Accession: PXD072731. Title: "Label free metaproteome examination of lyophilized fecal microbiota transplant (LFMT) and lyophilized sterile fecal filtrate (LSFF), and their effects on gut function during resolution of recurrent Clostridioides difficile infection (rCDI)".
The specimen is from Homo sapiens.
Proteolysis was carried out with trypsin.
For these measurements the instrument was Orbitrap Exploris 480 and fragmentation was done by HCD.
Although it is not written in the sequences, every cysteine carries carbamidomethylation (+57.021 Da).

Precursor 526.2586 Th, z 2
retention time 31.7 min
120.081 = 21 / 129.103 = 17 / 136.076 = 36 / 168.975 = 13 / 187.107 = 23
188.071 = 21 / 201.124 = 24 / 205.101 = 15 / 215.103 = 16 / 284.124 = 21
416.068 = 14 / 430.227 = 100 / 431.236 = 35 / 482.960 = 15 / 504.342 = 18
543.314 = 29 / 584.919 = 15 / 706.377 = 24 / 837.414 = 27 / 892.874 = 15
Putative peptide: VDMYLPADK (confidence 99%)
Theoretical neutral mass: 1050.5056 Da
Mass error: -2.8 ppm
Explained intensity: 59%
Protein: Sucrase-isomaltase, intestinal (SI, P14410)
Position in protein: 778-786
Observed mass: 1050.503 Da
Residues whose order the peaks leave open: V1-D2, P6-K9
Fragment matches:
129.103 y1-H2O
136.076 imm(Y)
187.107 a2
215.103 b2
284.124 int(PAD)
430.227 y4
543.314 y5
706.377 y6
837.414 y7